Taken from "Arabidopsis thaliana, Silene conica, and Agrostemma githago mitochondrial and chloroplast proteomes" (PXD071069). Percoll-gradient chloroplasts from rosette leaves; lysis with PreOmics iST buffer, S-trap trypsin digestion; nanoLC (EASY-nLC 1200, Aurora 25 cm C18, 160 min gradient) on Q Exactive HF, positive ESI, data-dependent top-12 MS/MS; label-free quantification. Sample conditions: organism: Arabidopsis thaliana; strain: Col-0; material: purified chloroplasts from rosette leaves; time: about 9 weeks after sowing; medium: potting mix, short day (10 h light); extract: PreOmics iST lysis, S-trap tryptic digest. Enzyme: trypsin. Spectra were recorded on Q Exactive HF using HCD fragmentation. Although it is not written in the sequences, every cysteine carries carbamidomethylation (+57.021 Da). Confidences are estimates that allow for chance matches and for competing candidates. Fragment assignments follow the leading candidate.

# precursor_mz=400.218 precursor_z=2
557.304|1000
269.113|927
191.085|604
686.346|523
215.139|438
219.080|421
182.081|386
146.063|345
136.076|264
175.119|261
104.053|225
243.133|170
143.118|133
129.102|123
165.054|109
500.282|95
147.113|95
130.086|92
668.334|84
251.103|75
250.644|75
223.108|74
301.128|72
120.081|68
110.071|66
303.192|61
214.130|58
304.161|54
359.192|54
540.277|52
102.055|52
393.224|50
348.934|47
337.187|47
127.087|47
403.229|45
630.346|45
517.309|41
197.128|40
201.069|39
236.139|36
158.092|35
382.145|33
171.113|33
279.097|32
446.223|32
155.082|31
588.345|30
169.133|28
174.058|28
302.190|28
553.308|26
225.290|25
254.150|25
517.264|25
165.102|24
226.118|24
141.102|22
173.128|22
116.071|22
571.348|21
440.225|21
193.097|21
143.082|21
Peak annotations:
102.055 immonium E
158.092 y1-NH3
175.119 y1
215.139 a2
243.133 b2
250.644 y4++
254.150 int GPV
304.161 y2
403.229 y3
500.282 y4
540.277 y5-NH3
557.304 y5
668.334 y6-H2O
686.346 y6
What it could be:
#1 IEGPVER [99%]
PTMs: none; Chemical formula: C34H58N10O12; Calculated mass: 798.4236 Da; Matched intensity: 36%; Residues the ladder does not order: none